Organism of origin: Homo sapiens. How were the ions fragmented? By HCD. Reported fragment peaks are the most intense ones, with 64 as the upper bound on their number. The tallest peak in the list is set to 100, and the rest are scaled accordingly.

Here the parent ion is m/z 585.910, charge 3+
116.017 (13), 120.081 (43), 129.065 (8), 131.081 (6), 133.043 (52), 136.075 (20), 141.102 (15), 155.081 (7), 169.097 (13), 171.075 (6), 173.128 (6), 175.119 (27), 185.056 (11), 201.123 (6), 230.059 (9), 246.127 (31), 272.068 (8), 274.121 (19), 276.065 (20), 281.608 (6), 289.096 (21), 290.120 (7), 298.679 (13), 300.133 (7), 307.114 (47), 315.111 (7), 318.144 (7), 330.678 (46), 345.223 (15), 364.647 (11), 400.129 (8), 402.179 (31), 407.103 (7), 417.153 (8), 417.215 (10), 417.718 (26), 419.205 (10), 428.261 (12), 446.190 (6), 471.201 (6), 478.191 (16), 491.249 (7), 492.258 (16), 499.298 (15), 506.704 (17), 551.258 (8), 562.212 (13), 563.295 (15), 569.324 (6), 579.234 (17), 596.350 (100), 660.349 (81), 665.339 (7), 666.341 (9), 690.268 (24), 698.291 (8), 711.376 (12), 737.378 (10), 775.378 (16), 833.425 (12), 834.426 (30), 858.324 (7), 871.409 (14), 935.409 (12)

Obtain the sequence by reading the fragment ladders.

The precursor sits at m/z 585.910 with charge 3+, so the neutral mass is 1754.708 Da.

y ladder (C-terminus first), start = water + proton (19.018):
y1 175.119: +156.101 = R
y3 345.223: +170.104 = a mass that would fit A + V, or G + L/I
y4 492.258: +147.035 = M(+15.99)
y5 563.295: +71.037 = A
y6 660.349: +97.054 = P
y7 775.378: +115.029 = D
y8 935.409: +160.031 = C(+57.02)
Beyond the last y ion, up to the whole peptide (MH+): 820.31 = an open gap

Reading the b ions from the N-terminus, with a proton (1.007) as the start:
b2 274.121: +273.114 = a mass that would fit C(+57.02) + L/I, or S + W
b3 402.179: +128.058 = Q
b4 562.212: +160.033 = C(+57.02)
b5 690.268: +128.056 = Q

b 690.268 plus y 935.409 differs from the neutral mass plus two protons by 131.05 = M

Combined: {273.114}QC[Carbamidomethyl]QMC[Carbamidomethyl]DPAM[Oxidation]{170.104}R. These steps give only the mass of each gap.

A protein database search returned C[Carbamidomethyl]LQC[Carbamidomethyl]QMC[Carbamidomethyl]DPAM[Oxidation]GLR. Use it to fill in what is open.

C[Carbamidomethyl]L weighs 273.115, for the gap of 273.114.
GL weighs 170.106, for the gap of 170.104.
The whole peptide comes to 1754.703 Da, against 1754.708 measured.

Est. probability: 0.99
Interpreted peaks: 133.043 a1, 175.119 y1, 246.127 a2, 274.121 b2, 298.679 y6-CH4SO^2, 330.678 y6^2, 345.223 y3, 402.179 b3, 407.103 internal MC[Carbamidomethyl]D, 417.153 internal QC[Carbamidomethyl]Q, 428.261 y4-CH4SO, 492.258 y4, 499.298 y5-CH4SO, 562.212 b4, 563.295 y5, 596.350 y6-CH4SO, 660.349 y6, 690.268 b5, 711.376 y7-CH4SO, 775.378 y7, 871.409 y8-CH4SO, 935.409 y8